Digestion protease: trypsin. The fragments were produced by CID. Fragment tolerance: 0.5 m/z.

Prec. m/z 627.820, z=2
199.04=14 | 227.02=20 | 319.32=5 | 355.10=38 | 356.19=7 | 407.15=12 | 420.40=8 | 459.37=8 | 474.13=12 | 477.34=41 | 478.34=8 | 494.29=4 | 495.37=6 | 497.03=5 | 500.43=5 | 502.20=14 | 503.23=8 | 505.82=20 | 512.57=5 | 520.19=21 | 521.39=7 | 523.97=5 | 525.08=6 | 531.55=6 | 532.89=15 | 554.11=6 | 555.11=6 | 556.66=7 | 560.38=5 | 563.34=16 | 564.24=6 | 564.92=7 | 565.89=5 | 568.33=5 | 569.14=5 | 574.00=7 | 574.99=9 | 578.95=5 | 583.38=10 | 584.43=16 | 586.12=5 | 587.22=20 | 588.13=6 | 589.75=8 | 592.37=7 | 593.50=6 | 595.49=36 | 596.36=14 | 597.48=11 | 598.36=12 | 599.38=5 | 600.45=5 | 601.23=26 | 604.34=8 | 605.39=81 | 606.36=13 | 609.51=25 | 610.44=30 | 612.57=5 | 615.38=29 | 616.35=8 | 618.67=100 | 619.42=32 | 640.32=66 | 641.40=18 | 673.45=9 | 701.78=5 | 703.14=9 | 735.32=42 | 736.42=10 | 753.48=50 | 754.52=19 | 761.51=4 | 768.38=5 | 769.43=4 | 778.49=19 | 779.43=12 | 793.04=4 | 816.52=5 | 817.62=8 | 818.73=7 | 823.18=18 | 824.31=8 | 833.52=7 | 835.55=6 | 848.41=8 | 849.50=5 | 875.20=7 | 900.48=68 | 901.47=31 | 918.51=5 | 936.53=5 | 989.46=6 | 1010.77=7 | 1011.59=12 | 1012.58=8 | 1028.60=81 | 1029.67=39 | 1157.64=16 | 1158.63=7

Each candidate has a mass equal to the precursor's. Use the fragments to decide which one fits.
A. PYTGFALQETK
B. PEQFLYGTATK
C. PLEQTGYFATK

B
Matching b and y ions: 4 for A, 16 for B and 5 for C.

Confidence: 99%
Ions assigned:
mz,ion
199.04,a2+
227.02,b2+
319.32,y3+
355.10,b3+
356.19,b3+ iso1
420.40,y4+
459.37,y5-H2O+
477.34,y5+
478.34,y5+ iso1
502.20,b4+
598.36,b5-NH3+
599.38,b5-NH3+ iso1
615.38,b5+
616.35,b5+ iso1
618.67,precursor-H2O++
640.32,y6+
641.40,y6+ iso1
753.48,y7+
754.52,y7+ iso1
761.51,b6-NH3+
778.49,b6+
779.43,b6+ iso1
835.55,b7+
900.48,y8+
901.47,y8+ iso1
918.51,b8-H2O+
936.53,b8+
989.46,b9-H2O+
1011.59,y9-NH3+
1012.58,y9-NH3+ iso1
1028.60,y9+
1029.67,y9+ iso1
1157.64,y10+
1158.63,y10+ iso1